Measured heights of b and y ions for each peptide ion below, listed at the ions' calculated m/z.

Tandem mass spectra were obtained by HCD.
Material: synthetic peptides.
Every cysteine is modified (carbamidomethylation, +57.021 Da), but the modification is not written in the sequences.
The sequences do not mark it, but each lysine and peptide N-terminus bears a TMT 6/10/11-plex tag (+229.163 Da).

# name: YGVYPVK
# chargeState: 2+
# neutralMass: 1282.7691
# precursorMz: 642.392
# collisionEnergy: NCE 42
# mz,I(rel),assignment
376.276,100,y1
393.234,39,b1
450.255,84,b2
475.344,12,y2
549.323,77,b3
572.397,95,y3
712.387,36,b4
735.460,25,y4
809.440,3,b5
834.529,2,y5
891.550,7,y6
908.508,3,b6
//

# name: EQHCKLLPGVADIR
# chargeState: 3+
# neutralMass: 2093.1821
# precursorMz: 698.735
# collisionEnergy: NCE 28
# mz,I(rel),assignment
175.119,8,y1
288.203,100,y2
571.313,4,b5^2
627.855,12,b6^2
684.397,50,b7^2
727.410,12,y7
904.000,77,b12^2
//

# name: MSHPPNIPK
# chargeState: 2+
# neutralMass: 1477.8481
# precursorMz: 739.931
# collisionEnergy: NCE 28
# mz,I(rel),assignment
361.211,11,b1
376.276,3,y1
447.784,31,y6^2
448.243,16,b2
473.328,58,y2
516.314,6,y7^2
552.297,2,b8^2
559.830,7,y8^2
585.302,99,b3
586.413,4,y3
682.354,5,b4
700.456,4,y4
797.508,17,y5
893.450,4,b6
894.561,100,y6
1006.534,19,b7
1031.620,6,y7
1118.652,3,y8
//

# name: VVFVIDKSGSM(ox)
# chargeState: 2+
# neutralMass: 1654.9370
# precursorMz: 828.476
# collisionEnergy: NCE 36
# mz,I(rel),assignment
166.053,2,y1
253.085,1,y2
329.239,100,b1
428.307,61,b2
575.375,42,b3
630.410,11,b7^2
673.926,9,b8^2
674.444,37,b4
702.437,6,b9^2
745.953,7,b10^2
754.397,8,y5
787.528,12,b5
869.424,3,y6
902.555,22,b6
982.508,2,y7
1081.576,2,y8
1228.645,1,y9
1327.713,1,y10
//

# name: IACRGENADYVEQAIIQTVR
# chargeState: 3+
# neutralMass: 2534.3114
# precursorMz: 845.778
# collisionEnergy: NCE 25
# mz,I(rel),assignment
608.801,100,b9^2
739.867,17,b11^2
804.388,33,b12^2
868.417,17,b13^2
903.936,33,b14^2
1057.600,17,y9
1319.732,33,y11
//

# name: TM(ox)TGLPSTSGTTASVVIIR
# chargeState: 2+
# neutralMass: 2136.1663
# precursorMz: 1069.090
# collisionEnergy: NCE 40
# mz,I(rel),assignment
175.119,59,y1
288.203,10,y2
331.218,48,b1
401.287,9,y3
478.253,5,b2
500.355,8,y4
579.301,3,b3
599.424,7,y5
636.322,22,b4
749.406,34,b5
757.493,16,y7
858.541,11,y8
933.491,5,b7
959.588,5,y9
1016.610,17,y10
1034.539,4,b8
1103.642,24,y11
1121.571,2,b9
1204.690,12,y12
1291.722,12,y13
1388.774,100,y14
1501.858,7,y15
1558.880,36,y16
1659.928,11,y17
//

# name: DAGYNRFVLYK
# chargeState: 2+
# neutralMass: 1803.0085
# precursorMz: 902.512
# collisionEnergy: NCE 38
# mz,I(rel),assignment
345.197,100,b1
376.276,76,y1
416.234,18,b2
453.735,9,b6^2
473.256,29,b3
527.269,3,b7^2
539.339,33,y2
636.319,19,b4
652.423,21,y3
694.898,4,y9^2
730.417,39,y10^2
750.362,18,b5
751.492,10,y4
898.560,10,y5
906.463,8,b6
1459.826,9,y10
//

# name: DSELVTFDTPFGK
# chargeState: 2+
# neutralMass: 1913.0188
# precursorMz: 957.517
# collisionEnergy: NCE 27
# mz,I(rel),assignment
345.197,31,b1
376.276,16,y1
432.229,10,b2
433.297,22,y2
561.272,32,b3
580.366,4,y3
674.356,40,b4
677.418,60,y4
773.424,64,b5
778.466,100,y5
874.472,23,b6
893.493,22,y6
1021.540,9,b7
1040.561,16,y7
1136.567,51,b8
1141.609,30,y8
1237.615,13,b9
1240.677,11,y9
1353.762,5,y10
1481.736,3,b11
1538.758,1,b12
//

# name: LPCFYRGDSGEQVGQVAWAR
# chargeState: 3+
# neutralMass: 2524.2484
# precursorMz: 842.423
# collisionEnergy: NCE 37
# mz,I(rel),assignment
175.119,55,y1
246.156,9,y2
343.254,100,b1
432.235,8,y3
503.272,17,y4
533.789,8,b6^2
600.338,14,b3
602.341,11,y5
619.813,53,b8^2
691.840,6,b10^2
730.399,7,y6
747.406,19,b4
756.361,14,b11^2
787.421,36,y7
820.390,40,b12^2
869.925,7,b13^2
886.489,16,y8
889.932,6,y16^2
898.435,12,b14^2
910.469,10,b5
962.465,27,b15^2
963.466,12,y17^2
1011.999,11,b16^2
1047.517,10,b17^2
1092.008,98,y19^2
1176.076,7,b19^2
1200.612,7,y11
1287.644,25,y12
1459.692,7,y14
//

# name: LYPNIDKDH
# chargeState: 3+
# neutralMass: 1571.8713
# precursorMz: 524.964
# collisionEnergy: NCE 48
# mz,I(rel),assignment
156.077,40,y1
271.104,8,y2
314.684,1,y3^2
343.254,99,b1
372.198,2,y4^2
506.318,100,b2
603.370,2,b3
628.362,7,y3
717.413,14,b4
743.389,5,y4
856.473,1,y5
945.524,1,b6
//

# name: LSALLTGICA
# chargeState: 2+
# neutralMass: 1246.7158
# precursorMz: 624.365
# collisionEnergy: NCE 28
# mz,I(rel),assignment
250.086,100,y2
343.254,1,b1
363.170,4,y3
420.191,1,y4
501.323,4,b3
521.239,5,y5
614.407,20,b4
727.492,29,b5
828.539,21,b6
885.561,69,b7
998.645,68,b8
//